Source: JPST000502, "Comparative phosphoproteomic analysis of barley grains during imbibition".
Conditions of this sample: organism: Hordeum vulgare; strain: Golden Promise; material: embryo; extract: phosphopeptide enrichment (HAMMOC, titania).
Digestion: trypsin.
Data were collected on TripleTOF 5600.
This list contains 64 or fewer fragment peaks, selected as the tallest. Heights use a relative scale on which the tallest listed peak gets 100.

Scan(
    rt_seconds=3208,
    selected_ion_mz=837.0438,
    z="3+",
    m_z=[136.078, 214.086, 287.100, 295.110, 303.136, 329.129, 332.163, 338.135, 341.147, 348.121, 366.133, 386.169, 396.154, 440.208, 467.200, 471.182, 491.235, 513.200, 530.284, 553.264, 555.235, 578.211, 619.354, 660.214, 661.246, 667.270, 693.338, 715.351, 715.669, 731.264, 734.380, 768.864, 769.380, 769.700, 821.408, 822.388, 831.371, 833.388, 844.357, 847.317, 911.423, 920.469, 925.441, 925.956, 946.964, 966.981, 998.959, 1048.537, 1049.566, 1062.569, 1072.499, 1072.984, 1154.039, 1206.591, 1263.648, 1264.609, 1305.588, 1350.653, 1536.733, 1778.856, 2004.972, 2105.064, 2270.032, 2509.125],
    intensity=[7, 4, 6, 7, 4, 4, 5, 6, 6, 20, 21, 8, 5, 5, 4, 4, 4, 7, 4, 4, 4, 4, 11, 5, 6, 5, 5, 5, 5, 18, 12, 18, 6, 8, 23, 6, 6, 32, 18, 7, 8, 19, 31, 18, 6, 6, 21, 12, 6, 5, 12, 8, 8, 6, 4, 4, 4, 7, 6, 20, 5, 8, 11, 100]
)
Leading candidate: DSYFM(ox)AIEGESGGTGAVSDATGSRK
Confidence: firm, 99%
Not ruled out: none found
Modified residues: oxidation on M5
Chemical formula: C103H161N29O42S
Mass error: +0.8 ppm
Neutral mass: 2508.110 Da
Annotation: 136.078 -> immonium Y | 295.110 -> int(FM(ox)) | 332.163 -> int(M(ox)AI) | 338.135 -> a3 | 348.121 -> b3-H2O | 366.133 -> b3 | 513.200 -> b4 | 619.354 -> y6 | 667.270 -> b6-CH4SO | 731.264 -> b6 | 734.380 -> y7 | 768.864 -> y17++ | 821.408 -> y8 | 831.371 -> parent-NH3+++ | 833.388 -> y18++ | 844.357 -> b7 | 920.469 -> y9 | 925.441 -> y20++ | 998.959 -> y21++ | 1048.537 -> y11 | 1072.499 -> y22++ | 1154.039 -> y23++ | 1206.591 -> y13 | 1263.648 -> y14 | 1350.653 -> y15 | 1536.733 -> y17 | 1778.856 -> y19 | 2509.125 -> parent